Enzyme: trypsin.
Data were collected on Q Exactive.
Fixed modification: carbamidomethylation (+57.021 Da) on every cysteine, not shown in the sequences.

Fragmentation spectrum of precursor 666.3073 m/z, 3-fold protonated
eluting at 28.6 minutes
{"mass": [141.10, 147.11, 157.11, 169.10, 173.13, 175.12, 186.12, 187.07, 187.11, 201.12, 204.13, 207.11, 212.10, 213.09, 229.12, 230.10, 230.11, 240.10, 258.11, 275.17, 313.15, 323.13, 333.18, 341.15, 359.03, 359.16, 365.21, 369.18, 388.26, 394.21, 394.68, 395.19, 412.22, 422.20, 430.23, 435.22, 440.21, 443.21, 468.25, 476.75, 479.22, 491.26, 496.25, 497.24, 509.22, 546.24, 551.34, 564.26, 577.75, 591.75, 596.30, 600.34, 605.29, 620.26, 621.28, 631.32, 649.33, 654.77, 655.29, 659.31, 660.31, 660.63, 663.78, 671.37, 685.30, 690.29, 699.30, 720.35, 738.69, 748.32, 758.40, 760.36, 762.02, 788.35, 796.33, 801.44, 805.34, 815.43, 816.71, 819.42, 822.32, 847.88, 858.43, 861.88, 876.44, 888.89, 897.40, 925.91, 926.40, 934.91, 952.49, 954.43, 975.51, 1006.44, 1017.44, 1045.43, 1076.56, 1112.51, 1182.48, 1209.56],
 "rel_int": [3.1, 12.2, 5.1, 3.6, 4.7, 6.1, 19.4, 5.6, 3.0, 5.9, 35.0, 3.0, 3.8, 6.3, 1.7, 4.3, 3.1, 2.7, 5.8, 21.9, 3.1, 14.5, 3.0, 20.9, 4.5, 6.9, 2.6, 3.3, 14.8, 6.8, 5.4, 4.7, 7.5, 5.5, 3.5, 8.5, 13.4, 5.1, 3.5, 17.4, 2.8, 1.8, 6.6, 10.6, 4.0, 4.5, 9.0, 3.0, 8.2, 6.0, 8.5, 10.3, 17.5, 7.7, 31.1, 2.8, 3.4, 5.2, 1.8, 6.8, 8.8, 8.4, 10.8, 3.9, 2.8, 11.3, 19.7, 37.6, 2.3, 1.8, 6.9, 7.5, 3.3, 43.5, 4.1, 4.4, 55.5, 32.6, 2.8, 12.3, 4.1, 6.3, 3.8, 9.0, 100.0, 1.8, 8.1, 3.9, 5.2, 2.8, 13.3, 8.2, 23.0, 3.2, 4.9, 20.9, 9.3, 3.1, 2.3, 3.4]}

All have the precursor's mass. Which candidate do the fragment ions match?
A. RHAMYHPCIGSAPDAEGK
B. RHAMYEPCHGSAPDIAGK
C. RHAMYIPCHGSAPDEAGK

Answer: B (RHAMYEPCHGSAPDIAGK). Matched b and y ion counts: 8 for A, 28 for B and 10 for C.

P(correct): 99%
Matched peaks:
internal AP-CO	141.10
y(1)+	147.11
internal AP	169.10
y(2)-H2O+	186.12
y(2)-NH3+	187.11
internal DI-CO	201.12
y(2)+	204.13
internal PD	213.09
internal DI	229.12
y(3)+	275.17
internal GSAP	313.15
b(3)+	365.21
y(4)+	388.26
b(6)++	394.68
b(7)++	443.21
y(10)++	476.75
b(4)+	496.25
b(9)++	591.75
y(6)+	600.34
y(12)++	605.29
b(10)++	620.26
a(5)+	631.32
b(11)-H2O++	654.77
b(5)+	659.31
parent-H2O+++	660.31
parent-NH3+++	660.63
b(11)++	663.78
y(7)+	671.37
b(12)-H2O++	690.29
b(12)++	699.30
y(8)+	758.40
a(6)+	760.36
b(6)+	788.35
b(14)-H2O++	796.33
b(14)++	805.34
y(9)+	815.43
b(15)++	861.88
b(16)-NH3++	888.89
b(16)++	897.40
b(17)++	925.91
b(17)++ isotope	926.40
y(10)+	952.49
a(8)+	1017.44
b(8)+	1045.43
y(11)+	1112.51
y(12)+	1209.56